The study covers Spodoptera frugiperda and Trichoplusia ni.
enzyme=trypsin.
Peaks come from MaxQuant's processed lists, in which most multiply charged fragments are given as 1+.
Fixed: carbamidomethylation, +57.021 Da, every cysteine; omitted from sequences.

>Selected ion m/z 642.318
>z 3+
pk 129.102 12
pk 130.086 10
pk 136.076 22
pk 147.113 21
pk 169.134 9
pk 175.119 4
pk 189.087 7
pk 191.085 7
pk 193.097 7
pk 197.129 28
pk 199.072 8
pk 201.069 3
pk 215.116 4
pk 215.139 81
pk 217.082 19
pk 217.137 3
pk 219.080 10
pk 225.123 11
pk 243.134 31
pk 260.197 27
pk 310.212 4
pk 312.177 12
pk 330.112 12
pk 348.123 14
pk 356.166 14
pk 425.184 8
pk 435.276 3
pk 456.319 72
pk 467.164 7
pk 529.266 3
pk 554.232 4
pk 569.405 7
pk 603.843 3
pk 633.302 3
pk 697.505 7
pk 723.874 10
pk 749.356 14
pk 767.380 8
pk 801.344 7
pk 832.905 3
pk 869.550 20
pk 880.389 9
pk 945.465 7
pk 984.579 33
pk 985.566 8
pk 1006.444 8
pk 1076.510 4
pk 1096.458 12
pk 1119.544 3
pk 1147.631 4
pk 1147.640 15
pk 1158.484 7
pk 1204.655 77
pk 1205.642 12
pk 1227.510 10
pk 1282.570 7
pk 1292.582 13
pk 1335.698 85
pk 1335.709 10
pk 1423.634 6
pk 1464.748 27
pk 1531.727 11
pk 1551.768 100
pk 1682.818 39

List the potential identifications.
ELMSEMGYDGDKIPVIK
Chance of being right: 99%
Next best: n/a

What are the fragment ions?
147.113	y1
260.197	y2
456.319	y4
569.405	y5
697.505	y6
869.550	y8
435.276	y8^2+
984.579	y9
1147.640	y10
1204.655	y11
1335.698	y12
1464.748	y13
1551.768	y14
1682.818	y15
243.134	b2
129.102	y1-18
130.086	y1-17
723.874	y13-18^2+
767.380	y14-18^2+
832.905	y15-18^2+
225.123	b2-18
356.166	b3-18
215.139	a2
169.134	internal PV-28
189.087	internal SE-28
191.085	internal MS-28
197.129	internal PV
199.072	internal SE-18
201.069	internal MS-18
217.082	internal SE
219.080	internal MS
310.212	internal IPV
330.112	internal MSE-18
348.123	internal MSE
467.164	internal MGYD
136.076	Y immonium

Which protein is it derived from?
Elongation factor Tu (LOC113491704, A0A7E5V8K9, Trichoplusia ni), residues 202 to 218.

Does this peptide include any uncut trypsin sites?
n = 1; after K12.

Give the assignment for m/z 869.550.
m/z 869.550: y8, the last 8 residues (GDKIPVIK), charge 1+.

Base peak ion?
m/z 1551.768 corresponds to y14, i.e. the last 14 residues (SEMGYDGDKIPVIK), charge 1+.